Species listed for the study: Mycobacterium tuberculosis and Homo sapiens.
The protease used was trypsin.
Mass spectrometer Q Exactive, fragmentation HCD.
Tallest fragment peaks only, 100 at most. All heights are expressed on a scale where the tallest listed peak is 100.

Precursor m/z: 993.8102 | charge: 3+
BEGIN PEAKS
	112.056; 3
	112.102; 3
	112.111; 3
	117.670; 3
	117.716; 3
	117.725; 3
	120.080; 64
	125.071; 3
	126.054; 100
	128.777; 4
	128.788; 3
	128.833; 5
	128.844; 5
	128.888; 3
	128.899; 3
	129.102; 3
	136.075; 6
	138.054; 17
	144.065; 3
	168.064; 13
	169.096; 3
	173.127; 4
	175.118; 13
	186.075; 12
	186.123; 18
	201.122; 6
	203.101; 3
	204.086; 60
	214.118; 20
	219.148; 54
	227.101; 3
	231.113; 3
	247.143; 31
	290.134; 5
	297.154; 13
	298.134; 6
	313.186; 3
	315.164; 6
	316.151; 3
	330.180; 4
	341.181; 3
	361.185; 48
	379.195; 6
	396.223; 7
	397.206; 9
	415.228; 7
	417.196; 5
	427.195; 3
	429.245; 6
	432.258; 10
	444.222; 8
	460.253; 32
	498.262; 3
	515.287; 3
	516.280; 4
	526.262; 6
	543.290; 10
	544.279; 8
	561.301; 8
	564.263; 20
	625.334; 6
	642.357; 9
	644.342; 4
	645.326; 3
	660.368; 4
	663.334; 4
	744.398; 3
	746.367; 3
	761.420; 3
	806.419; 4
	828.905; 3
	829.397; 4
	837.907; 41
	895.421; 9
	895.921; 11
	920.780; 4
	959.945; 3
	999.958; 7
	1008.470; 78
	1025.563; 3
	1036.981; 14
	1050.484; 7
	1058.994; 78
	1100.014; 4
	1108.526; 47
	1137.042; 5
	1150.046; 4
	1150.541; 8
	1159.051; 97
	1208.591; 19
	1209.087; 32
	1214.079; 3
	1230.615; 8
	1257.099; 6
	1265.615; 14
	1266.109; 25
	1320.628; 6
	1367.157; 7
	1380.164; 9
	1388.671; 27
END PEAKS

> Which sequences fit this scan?
* FVN[HexNAc]VTVTPEDQC[Carbamidomethyl]RPNNVC[Carbamidomethyl]TGVLTR [highly likely]

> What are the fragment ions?
* 1159.05 = y20^2+
* 1008.47 = y17^2+
* 1058.99 = y18^2+
* 120.08 = imm(F)
* 219.15 = a2
* 1108.53 = y19^2+
* 837.91 = y14^2+
* 1209.09 = y21^2+ isotope
* 247.14 = b2
* 564.26 = b3
* 214.12 = internal-NV
* 1208.59 = y21^2+
* 186.12 = y3-H2O^2+
* 175.12 = y1
* 895.92 = y15^2+ isotope
* 895.42 = y15^2+
* 1230.62 = y11
* 1150.54 = y20-NH3^2+
* 999.96 = y17-NH3^2+
* 1050.48 = y18-NH3^2+
* 1367.16 = y22^2+
* 201.12 = internal-VT
* 417.20 = internal-VN[HexNAc]
* 663.33 = b4
* 829.40 = y14-NH3^2+
* 1100.01 = y19-NH3^2+
* 173.13 = internal-VT-CO
* 806.42 = y7
* 1150.05 = y20-H2O^2+
* 227.10 = internal-PE
* 746.37 = b5-H2O
* 828.91 = y14-H2O^2+
* 645.33 = b4-H2O
* 959.95 = y16^2+

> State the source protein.
Azurocidin (AZU1, P20160, Homo sapiens), residues 169 to 192.

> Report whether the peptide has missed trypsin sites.
None were missed.